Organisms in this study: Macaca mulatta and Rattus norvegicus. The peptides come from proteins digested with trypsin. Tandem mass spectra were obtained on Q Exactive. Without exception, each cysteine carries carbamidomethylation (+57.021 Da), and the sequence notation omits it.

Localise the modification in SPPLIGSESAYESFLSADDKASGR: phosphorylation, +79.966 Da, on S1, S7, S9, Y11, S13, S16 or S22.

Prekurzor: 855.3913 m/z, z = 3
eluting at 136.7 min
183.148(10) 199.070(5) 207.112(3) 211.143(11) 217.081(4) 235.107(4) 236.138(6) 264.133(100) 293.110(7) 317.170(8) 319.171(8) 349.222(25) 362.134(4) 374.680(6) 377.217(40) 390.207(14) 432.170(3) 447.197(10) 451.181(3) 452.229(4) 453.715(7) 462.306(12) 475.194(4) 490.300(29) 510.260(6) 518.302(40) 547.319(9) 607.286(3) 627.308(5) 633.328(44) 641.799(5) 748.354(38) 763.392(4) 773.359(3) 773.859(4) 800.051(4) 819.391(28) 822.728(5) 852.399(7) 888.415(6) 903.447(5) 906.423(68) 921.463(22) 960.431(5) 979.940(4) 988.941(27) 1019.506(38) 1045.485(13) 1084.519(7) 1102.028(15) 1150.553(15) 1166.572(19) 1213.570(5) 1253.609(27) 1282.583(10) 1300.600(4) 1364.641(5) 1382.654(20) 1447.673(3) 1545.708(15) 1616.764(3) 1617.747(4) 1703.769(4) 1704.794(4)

What is seen for y19(2+) at 988.941, y21(2+) at 1102.028 and y22(2+) at 1150.553 fits S1 and does not fit S7. The evidence from y19(2+) at 988.941, y21(2+) at 1102.028 and y22(2+) at 1150.553 fits S1 and not S9. For y19(2+) at 988.941, y21(2+) at 1102.028 and y22(2+) at 1150.553, S1 gives a match and placement on Y11 gives none. Site assignment: S1 (S[Phospho]PPLIGSESAYESFLSADDKASGR).

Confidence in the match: 99%
Ion assignments:
y3	319.171
y4	390.207
y5	518.302
y6	633.328
y6(2+)	317.170
y7	748.354
y7(2+)	374.680
y8	819.391
y9	906.423
y9(2+)	453.715
y10	1019.506
y10(2+)	510.260
y11	1166.572
y12	1253.609
y12(2+)	627.308
y13	1382.654
y14	1545.708
y14(2+)	773.359
y15	1616.764
y16	1703.769
y16(2+)	852.399
y18(2+)	960.431
y19(2+)	988.941
y20(2+)	1045.485
y21(2+)	1102.028
y22(2+)	1150.553
b4	475.194
y9-18	888.415
y13-18	1364.641
y19-18(2+)	979.940
b3-98	264.133
b4-98	377.217
b5-98	490.300
b6-98	547.319
b8-98	763.392
b10-98	921.463
b11-98	1084.519
b12-98	1213.570
b13-98	1300.600
b14-98	1447.673
a4	447.197
prec-98(3+)	822.728
prec(2+)	1282.583
int(PL-28)	183.148
int(SE-18)	199.070
int(AY-28)	207.112
int(PL)	211.143
int(SE)	217.081
int(AY)	235.107
int(YE)	293.110
int(ESAY)	451.181
y14(2+) 13C	773.859